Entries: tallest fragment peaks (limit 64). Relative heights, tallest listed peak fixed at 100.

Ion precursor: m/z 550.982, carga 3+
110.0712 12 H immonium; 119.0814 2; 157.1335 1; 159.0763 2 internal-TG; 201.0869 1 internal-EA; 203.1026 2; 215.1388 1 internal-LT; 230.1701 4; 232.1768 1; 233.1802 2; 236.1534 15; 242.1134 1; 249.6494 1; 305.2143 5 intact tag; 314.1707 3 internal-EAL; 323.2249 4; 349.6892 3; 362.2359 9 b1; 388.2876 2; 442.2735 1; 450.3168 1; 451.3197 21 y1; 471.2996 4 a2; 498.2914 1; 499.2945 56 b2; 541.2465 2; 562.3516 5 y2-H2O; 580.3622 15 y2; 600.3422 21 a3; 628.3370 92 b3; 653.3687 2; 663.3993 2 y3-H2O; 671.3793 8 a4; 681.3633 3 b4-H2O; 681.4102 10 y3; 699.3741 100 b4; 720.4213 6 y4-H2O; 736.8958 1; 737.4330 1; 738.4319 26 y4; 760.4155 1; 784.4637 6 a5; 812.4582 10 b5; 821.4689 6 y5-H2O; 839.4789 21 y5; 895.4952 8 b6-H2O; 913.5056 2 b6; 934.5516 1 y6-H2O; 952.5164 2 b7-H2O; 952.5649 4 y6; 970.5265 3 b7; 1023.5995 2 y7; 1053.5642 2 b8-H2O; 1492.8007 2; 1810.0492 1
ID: [TMTpro]-GHEALTGTEK[TMTpro]
Assignment confidence: confident
Chemical formula: C59[13C]14H121N15[15N]4O23; Explained intensity: 90%; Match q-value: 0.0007; Observed mass: 1649.924 Da; Order not fixed by the main ion series: none

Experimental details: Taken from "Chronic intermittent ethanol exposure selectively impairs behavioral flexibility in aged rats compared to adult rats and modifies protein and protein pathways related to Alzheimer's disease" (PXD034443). Material from Rattus norvegicus was analysed. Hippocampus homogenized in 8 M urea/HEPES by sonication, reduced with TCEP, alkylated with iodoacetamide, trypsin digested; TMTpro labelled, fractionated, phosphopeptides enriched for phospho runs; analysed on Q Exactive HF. The sample: material: hippocampus; time: aged (70 weeks old at start); tmt mix: ethanol gavage and water gavage rats; fraction: 21. The proteins underwent trypsin digestion. Measured on Q Exactive HF.